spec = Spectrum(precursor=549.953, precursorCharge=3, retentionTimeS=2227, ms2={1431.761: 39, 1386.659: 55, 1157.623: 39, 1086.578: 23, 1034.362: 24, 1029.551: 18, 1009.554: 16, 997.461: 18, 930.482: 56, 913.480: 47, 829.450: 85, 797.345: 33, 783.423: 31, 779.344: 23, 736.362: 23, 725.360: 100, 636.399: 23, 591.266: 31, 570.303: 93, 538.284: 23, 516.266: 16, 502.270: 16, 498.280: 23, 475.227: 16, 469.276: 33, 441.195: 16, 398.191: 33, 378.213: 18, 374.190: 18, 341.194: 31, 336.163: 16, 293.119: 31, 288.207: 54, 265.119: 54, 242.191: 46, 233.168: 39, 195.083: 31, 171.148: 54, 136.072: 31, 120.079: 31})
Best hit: VVYEAGVFNVTAGHGK - high
Share of listed intensity explained: 34% | Cleavages seen: 8 of 15 | Protein match: Dihydropyrimidinase (Dpys, Q9EQF5) | Residues: 446-461 | Measured neutral mass: 1646.837 Da
Peak identities:
120.079  immonium F
171.148  a2
341.194  y3
570.303  y6
725.360  y14(2+)
783.423  y8
930.482  y9
1029.551  y10
1086.578  y11
1157.623  y12

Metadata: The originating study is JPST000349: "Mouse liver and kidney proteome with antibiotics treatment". The origin of the sample is Mus musculus. Experimental condition: material: liver. The proteins underwent trypsin digestion. Mass spectrometer used: TripleTOF 5600.